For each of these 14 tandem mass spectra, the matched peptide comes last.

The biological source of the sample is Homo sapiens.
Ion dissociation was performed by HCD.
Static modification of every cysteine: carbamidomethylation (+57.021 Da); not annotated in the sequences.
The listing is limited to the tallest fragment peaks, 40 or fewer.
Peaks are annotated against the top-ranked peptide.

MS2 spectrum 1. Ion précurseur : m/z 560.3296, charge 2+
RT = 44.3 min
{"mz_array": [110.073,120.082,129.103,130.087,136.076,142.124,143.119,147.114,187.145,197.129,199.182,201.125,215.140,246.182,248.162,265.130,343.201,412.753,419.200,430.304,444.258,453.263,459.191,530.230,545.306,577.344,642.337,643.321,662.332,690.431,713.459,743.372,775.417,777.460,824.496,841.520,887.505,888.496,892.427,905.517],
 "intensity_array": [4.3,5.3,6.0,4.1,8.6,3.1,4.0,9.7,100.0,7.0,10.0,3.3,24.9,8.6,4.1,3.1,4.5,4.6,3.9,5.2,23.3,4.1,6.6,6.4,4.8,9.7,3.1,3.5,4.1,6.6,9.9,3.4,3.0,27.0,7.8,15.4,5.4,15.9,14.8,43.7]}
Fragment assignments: 147.11 (y1 +K) | 246.18 (y2 +V) | 430.30 (y4 +AI) | 577.34 (y5 +M[Oxidation]) | 690.43 (y6 +I) | 777.46 (y7 +S) | 905.52 (y8 +Q) | 453.26 (y8²⁺) | 215.14 (b2 +TI) | 343.20 (b3 +Q) | 129.10 (y1-H2O) | 130.09 (y1-NH3) | 713.46 (y7-CH4SO) | 841.52 (y8-CH4SO) | 887.51 (y8-H2O) | 888.50 (y8-NH3) | 444.26 (y8-H2O²⁺) | 197.13 (b2-H2O) | 743.37 (b7-H2O) | 187.15 (a2) | 201.13 (int SI) | 419.20 (int SIM[Oxidation]A)
Putative peptide: TIQSIM[Oxidation]AIVK (0.99)
Modified residues: oxidation on M6
Neutral mass: 1118.645 Da

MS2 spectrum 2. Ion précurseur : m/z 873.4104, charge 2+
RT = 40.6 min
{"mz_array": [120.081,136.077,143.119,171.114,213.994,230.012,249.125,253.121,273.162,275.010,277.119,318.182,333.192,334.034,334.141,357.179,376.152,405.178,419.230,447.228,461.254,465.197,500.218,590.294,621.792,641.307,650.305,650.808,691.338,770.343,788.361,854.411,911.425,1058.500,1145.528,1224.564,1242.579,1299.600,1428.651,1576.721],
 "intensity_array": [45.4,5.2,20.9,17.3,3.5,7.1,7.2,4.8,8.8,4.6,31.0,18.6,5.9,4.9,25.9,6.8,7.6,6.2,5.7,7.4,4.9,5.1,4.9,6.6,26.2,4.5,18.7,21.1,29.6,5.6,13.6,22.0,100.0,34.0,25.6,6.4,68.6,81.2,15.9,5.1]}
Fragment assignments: 333.19 (y3 +SAR) | 461.25 (y4 +Q) | 590.29 (y5 +E) | 691.34 (y6 +T) | 854.41 (y7 +Y) | 911.43 (y8 +G) | 1058.50 (y9 +F) | 1145.53 (y10 +S) | 1242.58 (y11 +P) | 621.79 (y11²⁺) | 1299.60 (y12 +G) | 650.31 (y12²⁺) | 1428.65 (y13 +E) | 788.36 (y14²⁺ +F) | 171.11 (b2 +AV) | 318.18 (b3 +F) | 447.23 (b4 +E) | 1224.56 (y11-H2O) | 641.31 (y12-H2O²⁺) | 143.12 (a2) | 419.23 (a4) | 249.13 (int FE-CO) | 277.12 (int FE) | 334.14 (int FEG) | 120.08 (imm F) | 136.08 (imm Y) | 650.81 (y12²⁺+i)
Putative peptide: AVFEGPSFGYTEQSAR (0.99)
Modified residues: none
Neutral mass: 1744.806 Da

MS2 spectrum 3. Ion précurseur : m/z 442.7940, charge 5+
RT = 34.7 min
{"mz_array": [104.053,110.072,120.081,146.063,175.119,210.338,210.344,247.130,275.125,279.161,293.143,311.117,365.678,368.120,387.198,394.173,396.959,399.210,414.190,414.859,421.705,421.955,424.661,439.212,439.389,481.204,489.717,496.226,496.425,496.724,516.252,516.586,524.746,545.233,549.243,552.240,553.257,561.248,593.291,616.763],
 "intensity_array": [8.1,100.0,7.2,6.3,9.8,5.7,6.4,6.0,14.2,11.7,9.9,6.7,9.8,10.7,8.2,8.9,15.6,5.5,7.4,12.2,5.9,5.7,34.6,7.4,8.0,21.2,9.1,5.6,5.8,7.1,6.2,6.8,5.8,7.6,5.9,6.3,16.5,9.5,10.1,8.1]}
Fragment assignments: 175.12 (y1 +R) | 399.21 (y3 +SH) | 593.29 (y5 +GH) | 365.68 (y6²⁺ +H) | 439.21 (y7²⁺ +F) | 293.14 (y7³⁺) | 496.72 (y8²⁺ +D) | 561.25 (y9²⁺ +E) | 368.12 (b3 +HDD) | 481.20 (b4 +L) | 424.66 (b7²⁺ +HDD) | 545.23 (b9²⁺ +LQ) | 552.24 (y9-H2O²⁺) | 616.76 (y10-NH3²⁺) | 439.39 (prec-NH3⁵⁺) | 110.07 (imm H) | 120.08 (imm F)
Putative peptide: HDDLHDDLQEDFHGHSHR (0.99)
Modified residues: none
Neutral mass: 2208.934 Da

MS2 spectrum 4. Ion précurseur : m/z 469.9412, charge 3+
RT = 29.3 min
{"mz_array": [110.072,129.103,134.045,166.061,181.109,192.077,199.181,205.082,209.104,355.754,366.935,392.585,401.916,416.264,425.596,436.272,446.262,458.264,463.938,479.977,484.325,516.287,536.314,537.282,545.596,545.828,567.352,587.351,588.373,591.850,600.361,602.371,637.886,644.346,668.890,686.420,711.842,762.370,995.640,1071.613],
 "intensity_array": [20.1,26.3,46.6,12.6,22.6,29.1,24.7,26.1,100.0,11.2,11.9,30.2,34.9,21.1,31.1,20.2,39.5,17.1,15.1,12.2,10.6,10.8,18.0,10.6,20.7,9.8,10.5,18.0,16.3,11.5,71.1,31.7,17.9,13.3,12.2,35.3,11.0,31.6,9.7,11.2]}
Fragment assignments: 134.05 (y1 +D) | 205.08 (y2 +A) | 587.35 (y5 +RLL) | 686.42 (y6 +V) | 436.27 (y8²⁺ +GK) | 1071.61 (y10 +AE) | 536.31 (y10²⁺) | 600.36 (y11²⁺ +K) | 668.89 (y12²⁺ +H) | 446.26 (y12³⁺) | 209.10 (b2 +AH) | 537.28 (b5 +KAE) | 545.83 (b10²⁺) | 602.37 (b11²⁺ +L) | 637.89 (b12²⁺ +A) | 591.85 (y11-NH3²⁺) | 181.11 (a2) | 463.94 (prec-H2O³⁺) | 110.07 (imm H)
Putative peptide: AHKAEGKVRLLAD (0.99)
Modified residues: none
Neutral mass: 1406.802 Da

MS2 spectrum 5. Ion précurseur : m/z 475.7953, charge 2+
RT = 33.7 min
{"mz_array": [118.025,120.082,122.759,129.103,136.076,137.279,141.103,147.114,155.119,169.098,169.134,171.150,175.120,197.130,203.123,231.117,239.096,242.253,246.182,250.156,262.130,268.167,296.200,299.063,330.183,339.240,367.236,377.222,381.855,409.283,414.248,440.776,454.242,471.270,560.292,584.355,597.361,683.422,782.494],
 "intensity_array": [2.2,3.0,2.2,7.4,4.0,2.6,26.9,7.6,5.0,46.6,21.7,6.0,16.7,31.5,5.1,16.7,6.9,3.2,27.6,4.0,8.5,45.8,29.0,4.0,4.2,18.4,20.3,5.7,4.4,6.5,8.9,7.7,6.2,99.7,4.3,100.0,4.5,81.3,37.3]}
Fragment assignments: 175.12 (y1 +R) | 414.25 (y4 +PAA) | 471.27 (y5 +G) | 584.36 (y6 +L) | 683.42 (y7 +V) | 782.49 (y8 +V) | 169.10 (b2 +AP) | 268.17 (b3 +V) | 367.24 (b4 +V) | 454.24 (y5-NH3) | 250.16 (b3-H2O) | 141.10 (a2) | 339.24 (a4) | 169.13 (int PV-CO) | 197.13 (int PV) | 296.20 (int PVV) | 409.28 (int PVVL)
Putative peptide: APVVLGPAAR (0.99)
Modified residues: none
Neutral mass: 949.576 Da

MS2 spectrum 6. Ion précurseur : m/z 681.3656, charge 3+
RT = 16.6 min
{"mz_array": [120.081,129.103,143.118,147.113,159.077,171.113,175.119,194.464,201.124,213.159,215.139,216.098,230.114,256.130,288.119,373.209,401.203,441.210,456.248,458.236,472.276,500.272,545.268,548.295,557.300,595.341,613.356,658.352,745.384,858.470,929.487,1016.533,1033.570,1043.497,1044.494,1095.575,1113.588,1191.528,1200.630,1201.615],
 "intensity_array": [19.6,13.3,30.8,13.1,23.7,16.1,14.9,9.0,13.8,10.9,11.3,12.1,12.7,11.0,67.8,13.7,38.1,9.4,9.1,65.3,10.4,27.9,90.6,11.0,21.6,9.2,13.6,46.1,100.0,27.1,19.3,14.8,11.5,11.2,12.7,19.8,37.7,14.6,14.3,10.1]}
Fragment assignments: 175.12 (y1 +R) | 458.24 (y4 +PGE) | 545.27 (y5 +S) | 658.35 (y6 +L) | 745.38 (y7 +S) | 858.47 (y8 +L) | 1016.53 (y10 +GT) | 1113.59 (y11 +P) | 557.30 (y11²⁺) | 1200.63 (y12 +S) | 159.08 (b2 +TG) | 288.12 (b3 +E) | 401.20 (b4 +I) | 500.27 (b5 +V) | 613.36 (b6 +L) | 929.49 (b9 +TQS) | 441.21 (y4-NH3) | 1095.58 (y11-H2O) | 548.30 (y11-H2O²⁺) | 595.34 (b6-H2O) | 373.21 (a4) | 472.28 (a5) | 201.12 (int LS) | 213.16 (int IV) | 215.14 (int LT) | 216.10 (int QS) | 230.11 (int TQ) | 256.13 (int PGT) | 456.25 (int PGTLS)
Putative peptide: TGEIVLTQSPGTLSLSPGER (0.99)
Modified residues: none
Neutral mass: 2041.075 Da

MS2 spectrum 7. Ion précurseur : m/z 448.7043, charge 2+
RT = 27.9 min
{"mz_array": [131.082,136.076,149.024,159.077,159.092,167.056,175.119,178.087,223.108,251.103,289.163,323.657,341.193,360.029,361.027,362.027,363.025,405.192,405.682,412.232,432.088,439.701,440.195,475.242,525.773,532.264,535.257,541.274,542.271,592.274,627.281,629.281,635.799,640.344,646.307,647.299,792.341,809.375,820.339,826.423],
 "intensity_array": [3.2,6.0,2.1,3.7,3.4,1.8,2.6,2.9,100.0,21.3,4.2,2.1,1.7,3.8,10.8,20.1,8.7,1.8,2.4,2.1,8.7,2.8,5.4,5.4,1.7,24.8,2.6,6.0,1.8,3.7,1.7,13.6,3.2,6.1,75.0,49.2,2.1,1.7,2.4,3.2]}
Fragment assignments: 175.12 (y1 +R) | 289.16 (y2 +N) | 475.24 (y3 +W) | 532.26 (y4 +G) | 646.31 (y5 +N) | 323.66 (y5²⁺) | 809.38 (y6 +Y) | 405.19 (y6²⁺) | 251.10 (b2 +SY) | 629.28 (y5-NH3) | 792.34 (y6-NH3) | 223.11 (a2) | 439.70 (prec-H2O²⁺) | 440.20 (prec-NH3²⁺) | 136.08 (imm Y) | 159.09 (imm W)
Putative peptide: SYNGWNR (0.99)
Modified residues: none
Neutral mass: 895.394 Da

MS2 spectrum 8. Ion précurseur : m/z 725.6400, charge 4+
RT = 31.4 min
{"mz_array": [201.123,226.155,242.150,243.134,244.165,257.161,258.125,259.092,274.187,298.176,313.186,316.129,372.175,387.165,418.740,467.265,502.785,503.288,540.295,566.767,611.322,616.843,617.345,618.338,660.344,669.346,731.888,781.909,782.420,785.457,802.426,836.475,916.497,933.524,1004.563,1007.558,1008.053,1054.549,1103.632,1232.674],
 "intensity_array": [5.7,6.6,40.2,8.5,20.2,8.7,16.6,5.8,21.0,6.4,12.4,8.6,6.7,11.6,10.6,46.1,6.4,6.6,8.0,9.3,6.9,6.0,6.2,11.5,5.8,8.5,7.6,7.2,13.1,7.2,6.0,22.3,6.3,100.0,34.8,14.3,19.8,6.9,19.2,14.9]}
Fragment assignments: 274.19 (y2 +VR) | 611.32 (y5 +AHE) | 836.48 (y7 +PK) | 418.74 (y7²⁺) | 933.52 (y8 +P) | 467.27 (y8²⁺) | 1004.56 (y9 +A) | 502.79 (y9²⁺) | 1103.63 (y10 +V) | 1232.67 (y11 +E) | 616.84 (y11²⁺) | 257.16 (y2-NH3) | 916.50 (y8-NH3) | 226.16 (int KP) | 243.13 (int IE) | 258.13 (int AW) | 259.09 (int EE) | 316.13 (int WE) | 372.18 (int IEE) | 387.17 (int AWE) | 660.34 (int PPKAHE) | 503.29 (y9²⁺+i) | 617.35 (y11²⁺+i)
Putative peptide: AIAWEAGKPLCIEEVEVAPPKAHEVR (0.90)
Modified residues: only the fixed ones
Neutral mass: 2898.531 Da

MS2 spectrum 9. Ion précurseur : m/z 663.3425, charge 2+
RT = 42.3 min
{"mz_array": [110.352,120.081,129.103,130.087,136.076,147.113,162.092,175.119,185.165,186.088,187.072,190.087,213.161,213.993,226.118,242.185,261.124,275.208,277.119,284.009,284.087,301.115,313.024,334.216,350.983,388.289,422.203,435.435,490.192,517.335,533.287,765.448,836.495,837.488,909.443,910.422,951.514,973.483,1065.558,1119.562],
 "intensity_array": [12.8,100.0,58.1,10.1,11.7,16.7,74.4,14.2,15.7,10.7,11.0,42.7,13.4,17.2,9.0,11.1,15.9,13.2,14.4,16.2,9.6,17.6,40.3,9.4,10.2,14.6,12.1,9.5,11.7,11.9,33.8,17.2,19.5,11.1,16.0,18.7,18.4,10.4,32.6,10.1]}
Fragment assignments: 147.11 (y1 +K) | 275.21 (y2 +K) | 388.29 (y3 +I) | 517.34 (y4 +E) | 765.45 (y6 +TF) | 836.50 (y7 +A) | 951.51 (y8 +D) | 1065.56 (y9 +N) | 533.29 (y9²⁺) | 190.09 (b1 +[Acetyl]-F) | 261.12 (b2 +A) | 490.19 (b4 +ND) | 129.10 (y1-H2O) | 130.09 (y1-NH3) | 1119.56 (y10-NH3) | 162.09 (a1) | 186.09 (int AN) | 187.07 (int DA) | 242.19 (int IK) | 277.12 (int FE) | 301.12 (int AND) | 120.08 (imm F)
Putative peptide: [Acetyl]-FANDATFEIKK (0.99)
Modified residues: acetylation on the N-terminus
Neutral mass: 1324.670 Da

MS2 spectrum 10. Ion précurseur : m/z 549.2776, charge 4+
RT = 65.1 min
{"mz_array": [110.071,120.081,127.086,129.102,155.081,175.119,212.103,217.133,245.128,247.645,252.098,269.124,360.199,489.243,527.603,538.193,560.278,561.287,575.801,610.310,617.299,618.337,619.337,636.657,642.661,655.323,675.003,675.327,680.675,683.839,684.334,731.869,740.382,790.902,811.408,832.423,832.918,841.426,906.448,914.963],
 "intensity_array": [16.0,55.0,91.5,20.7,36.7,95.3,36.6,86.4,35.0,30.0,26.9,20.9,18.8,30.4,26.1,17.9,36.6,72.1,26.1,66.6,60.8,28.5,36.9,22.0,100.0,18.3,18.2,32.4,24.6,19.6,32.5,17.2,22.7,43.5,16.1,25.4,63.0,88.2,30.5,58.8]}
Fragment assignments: 175.12 (y1 +R) | 247.65 (y3²⁺ +YR) | 575.80 (y8²⁺) | 683.84 (y10²⁺ +TD) | 740.38 (y11²⁺ +L) | 790.90 (y12²⁺ +T) | 527.60 (y12³⁺) | 841.43 (y13²⁺ +T) | 561.29 (y13³⁺) | 914.96 (y14²⁺ +F) | 610.31 (y14³⁺) | 642.66 (y15³⁺ +P) | 680.68 (y16³⁺ +N) | 155.08 (b2 +GP) | 269.12 (b3 +N) | 675.33 (y10-NH3²⁺) | 731.87 (y11-NH3²⁺) | 832.42 (y13-H2O²⁺) | 832.92 (y13-NH3²⁺) | 906.45 (y14-NH3²⁺) | 252.10 (b3-NH3) | 127.09 (a2) | 212.10 (int PN) | 217.13 (int PF-CO) | 245.13 (int PF) | 120.08 (imm F)
Putative peptide: GPNPFTTLTDRELEEYRR (0.99)
Modified residues: none
Neutral mass: 2193.081 Da

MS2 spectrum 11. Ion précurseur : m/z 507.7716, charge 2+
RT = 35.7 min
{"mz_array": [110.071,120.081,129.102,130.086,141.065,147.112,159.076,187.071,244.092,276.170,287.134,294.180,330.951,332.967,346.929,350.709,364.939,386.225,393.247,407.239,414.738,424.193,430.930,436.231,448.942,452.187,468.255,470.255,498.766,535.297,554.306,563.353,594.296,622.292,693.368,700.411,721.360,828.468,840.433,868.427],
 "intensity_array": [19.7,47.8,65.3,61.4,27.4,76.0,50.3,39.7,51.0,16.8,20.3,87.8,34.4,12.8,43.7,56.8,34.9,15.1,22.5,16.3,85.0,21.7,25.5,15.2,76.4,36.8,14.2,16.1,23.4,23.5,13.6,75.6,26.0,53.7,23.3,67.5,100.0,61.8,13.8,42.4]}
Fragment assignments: 147.11 (y1 +K) | 294.18 (y2 +F) | 393.25 (y3 +V) | 563.35 (y5 +GI) | 700.41 (y6 +H) | 350.71 (y6²⁺) | 386.23 (y7²⁺ +A) | 828.47 (y8 +G) | 414.74 (y8²⁺) | 187.07 (b2 +GE) | 244.09 (b3 +G) | 452.19 (b5 +AH) | 622.29 (b7 +GI) | 721.36 (b8 +V) | 868.43 (b9 +F) | 129.10 (y1-H2O) | 130.09 (y1-NH3) | 276.17 (y2-H2O) | 470.26 (y9-H2O²⁺) | 159.08 (a2) | 424.19 (a5) | 594.30 (a7) | 693.37 (a8) | 840.43 (a9) | 498.77 (prec-H2O²⁺) | 407.24 (int HGIV) | 110.07 (imm H) | 120.08 (imm F)
Putative peptide: GEGAHGIVFK (0.99)
Modified residues: none
Neutral mass: 1013.529 Da

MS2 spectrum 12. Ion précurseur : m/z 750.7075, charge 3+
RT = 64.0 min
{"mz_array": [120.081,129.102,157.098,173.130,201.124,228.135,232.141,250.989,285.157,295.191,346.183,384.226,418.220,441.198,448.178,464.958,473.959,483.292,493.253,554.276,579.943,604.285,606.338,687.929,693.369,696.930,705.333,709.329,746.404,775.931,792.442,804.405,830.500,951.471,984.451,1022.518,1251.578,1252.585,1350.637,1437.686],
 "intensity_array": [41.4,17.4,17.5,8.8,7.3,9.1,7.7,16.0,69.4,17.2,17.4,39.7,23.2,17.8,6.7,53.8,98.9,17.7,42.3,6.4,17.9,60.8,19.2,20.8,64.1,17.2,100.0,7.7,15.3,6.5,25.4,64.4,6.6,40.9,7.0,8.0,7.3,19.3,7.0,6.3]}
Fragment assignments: 232.14 (y2 +GR) | 418.22 (y3 +W) | 604.29 (y5 +GE) | 705.33 (y6 +T) | 804.41 (y7 +V) | 951.47 (y8 +F) | 1251.58 (y11 +NDA) | 1350.64 (y12 +V) | 1437.69 (y13 +S) | 120.08 (imm F)
Putative peptide: [Carbamyl]-VQVVACLSVNDAFVTGEWGR (0.99)
Modified residues: carbamylation on the N-terminus
Neutral mass: 2249.101 Da

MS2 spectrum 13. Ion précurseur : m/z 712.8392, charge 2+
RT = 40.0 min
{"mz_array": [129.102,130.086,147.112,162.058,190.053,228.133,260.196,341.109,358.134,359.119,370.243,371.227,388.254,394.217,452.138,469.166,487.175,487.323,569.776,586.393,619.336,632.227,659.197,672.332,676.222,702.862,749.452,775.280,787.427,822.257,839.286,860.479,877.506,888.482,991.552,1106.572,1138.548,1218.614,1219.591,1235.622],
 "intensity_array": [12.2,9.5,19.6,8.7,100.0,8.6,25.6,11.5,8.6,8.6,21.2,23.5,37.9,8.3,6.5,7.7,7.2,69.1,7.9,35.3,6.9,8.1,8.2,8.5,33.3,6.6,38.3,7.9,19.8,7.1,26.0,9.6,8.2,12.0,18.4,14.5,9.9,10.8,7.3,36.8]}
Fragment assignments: 147.11 (y1 +K) | 260.20 (y2 +L) | 388.25 (y3 +Q) | 487.32 (y4 +V) | 586.39 (y5 +V) | 749.45 (y6 +Y) | 877.51 (y7 +Q) | 991.55 (y8 +N) | 1106.57 (y9 +D) | 1235.62 (y10 +E) | 190.05 (b1 +[Acetyl]-M[Oxidation]) | 676.22 (b5) | 839.29 (b6 +Y) | 129.10 (y1-H2O) | 130.09 (y1-NH3) | 370.24 (y3-H2O) | 371.23 (y3-NH3) | 860.48 (y7-NH3) | 659.20 (b5-NH3) | 822.26 (b6-NH3) | 162.06 (a1) | 228.13 (int VQ) | 341.11 (int EDN-H2O) | 358.13 (int DNQ) | 359.12 (int EDN) | 487.18 (int EDNQ)
Putative peptide: [Acetyl]-M[Oxidation]EDNQYVVQLK (0.99)
Modified residues: acetylation on the N-terminus and oxidation on M1
Neutral mass: 1423.664 Da

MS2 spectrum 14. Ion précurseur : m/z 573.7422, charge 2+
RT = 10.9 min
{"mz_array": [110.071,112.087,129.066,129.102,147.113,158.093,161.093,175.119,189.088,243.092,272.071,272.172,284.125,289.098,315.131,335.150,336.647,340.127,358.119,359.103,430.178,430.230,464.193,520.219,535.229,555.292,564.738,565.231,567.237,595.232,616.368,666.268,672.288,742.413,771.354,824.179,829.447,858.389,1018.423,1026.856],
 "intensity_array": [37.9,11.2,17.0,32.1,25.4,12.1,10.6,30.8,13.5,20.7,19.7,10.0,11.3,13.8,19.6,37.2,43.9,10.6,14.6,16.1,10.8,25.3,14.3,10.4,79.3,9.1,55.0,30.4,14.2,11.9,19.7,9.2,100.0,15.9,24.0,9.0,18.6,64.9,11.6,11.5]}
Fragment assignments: 175.12 (y1 +R) | 335.15 (y2 +C) | 464.19 (y3 +E) | 535.23 (y4 +A) | 672.29 (y5 +H) | 336.65 (y5²⁺) | 771.35 (y6 +V) | 858.39 (y7 +S) | 1018.42 (y8 +C) | 289.10 (b2 +QC) | 158.09 (y1-NH3) | 272.07 (b2-NH3) | 358.12 (b3-H2O) | 359.10 (b3-NH3) | 595.23 (b5-NH3) | 666.27 (b6-NH3) | 564.74 (prec-H2O²⁺) | 565.23 (prec-NH3²⁺) | 110.07 (imm H) | 112.09 (imm R-NH3)
Putative peptide: QCSVHAECR (0.99)
Modified residues: only the fixed ones
Neutral mass: 1145.470 Da